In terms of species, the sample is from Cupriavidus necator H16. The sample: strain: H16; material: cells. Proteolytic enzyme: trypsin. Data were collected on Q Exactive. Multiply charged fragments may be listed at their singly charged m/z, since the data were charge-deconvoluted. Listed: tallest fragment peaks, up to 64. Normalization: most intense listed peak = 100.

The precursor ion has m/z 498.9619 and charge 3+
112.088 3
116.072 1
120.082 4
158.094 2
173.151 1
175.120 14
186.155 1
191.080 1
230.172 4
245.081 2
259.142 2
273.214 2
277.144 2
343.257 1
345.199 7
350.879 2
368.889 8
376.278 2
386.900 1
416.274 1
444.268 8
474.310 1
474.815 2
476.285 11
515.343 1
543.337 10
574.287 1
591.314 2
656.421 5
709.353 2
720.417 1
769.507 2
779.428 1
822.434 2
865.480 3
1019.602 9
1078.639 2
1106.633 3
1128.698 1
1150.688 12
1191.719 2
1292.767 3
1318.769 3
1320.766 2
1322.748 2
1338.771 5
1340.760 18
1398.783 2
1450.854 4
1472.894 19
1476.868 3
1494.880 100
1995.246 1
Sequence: (tmt)-DVVILLDSITR, carrying a sodium ion in place of a proton (+21.982 Da) at an undetermined site [90%]
Source protein: Transcription termination factor Rho (rho, A0AAE5ZEC5)
Taxon: Cupriavidus necator
Neutral mass: 1493.864 Da
Peak annotations:
112.088 3 imm(R-NH3)
116.072 1 ?
120.082 4 ?
158.094 2 y1-NH3
173.151 1 ?
175.120 14 y1
186.155 1 ?
191.080 1 ?
230.172 4 intact tag
245.081 2 ?
259.142 2 y2-NH3
273.214 2 ?
277.144 2 ?
343.257 1 ?
345.199 7 b1
350.879 2 ?
368.889 8 ?
376.278 2 ?
386.900 1 ?
416.274 1 a2
444.268 8 b2
474.310 1 ?
474.815 2 ?
476.285 11 y4
515.343 1 a3
543.337 10 b3
574.287 1 ?
591.314 2 ?
656.421 5 b4
709.353 2 y6-NH3
720.417 1 ?
769.507 2 b5
779.428 1 ?
822.434 2 y7-NH3
865.480 3 ?
1019.602 9 b7
1078.639 2 a8
1106.633 3 b8
1128.698 1 ?
1150.688 12 y10
1191.719 2 ?
1292.767 3 a10
1318.769 3 ?
1320.766 2 b10
1322.748 2 ?
1338.771 5 ?
1340.760 18 ?
1398.783 2 ?
1450.854 4 ?
1472.894 19 ?
1476.868 3 ?
1494.880 100 precursor
1995.246 1 ?